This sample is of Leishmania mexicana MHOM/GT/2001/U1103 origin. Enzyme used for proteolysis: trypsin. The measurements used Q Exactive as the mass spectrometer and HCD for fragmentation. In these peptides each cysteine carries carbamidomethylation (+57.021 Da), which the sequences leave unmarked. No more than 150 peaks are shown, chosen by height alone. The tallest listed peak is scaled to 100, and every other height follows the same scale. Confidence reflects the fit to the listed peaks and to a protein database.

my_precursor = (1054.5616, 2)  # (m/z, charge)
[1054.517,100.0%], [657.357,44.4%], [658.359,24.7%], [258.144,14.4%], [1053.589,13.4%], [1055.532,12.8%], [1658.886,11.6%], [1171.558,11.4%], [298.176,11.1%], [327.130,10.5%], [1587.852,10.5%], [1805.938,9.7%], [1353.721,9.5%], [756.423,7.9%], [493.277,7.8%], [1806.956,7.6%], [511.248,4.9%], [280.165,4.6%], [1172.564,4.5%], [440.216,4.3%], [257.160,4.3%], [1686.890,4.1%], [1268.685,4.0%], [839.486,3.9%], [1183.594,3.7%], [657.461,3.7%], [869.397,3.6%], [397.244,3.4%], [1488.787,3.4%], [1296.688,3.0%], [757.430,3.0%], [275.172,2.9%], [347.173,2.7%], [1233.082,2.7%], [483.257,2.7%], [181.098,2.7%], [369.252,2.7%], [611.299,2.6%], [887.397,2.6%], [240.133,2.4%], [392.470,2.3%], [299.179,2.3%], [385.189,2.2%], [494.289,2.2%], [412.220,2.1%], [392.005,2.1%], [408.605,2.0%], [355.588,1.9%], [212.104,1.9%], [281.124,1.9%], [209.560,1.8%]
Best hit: VRDLGAVQSEAGLGYVAFQK
Conf.: 90%
Molecular formula: C94H150N26O29
Calculated mass: 2107.1062 Da
From protein: Polyadenylate-binding protein (LMXM_34_4130, E9B6U3)
Protein positions: 214-233
Protein's organism: Leishmania mexicana
Precursor neutral mass: 2107.109 Da
Residues the ladder does not order: V1-Q8, S9-G12, Y15-V16, Q19-K20
Interpreted peaks: y2-NH3 = 258.144, a17 = 1658.886, b14 = 1353.721, y4 = 493.277, y2-H2O = 257.160, b17 = 1686.890, b8 = 839.486, b12 = 1183.594, b13 = 1296.688, y2 = 275.172, int. AFQ = 347.173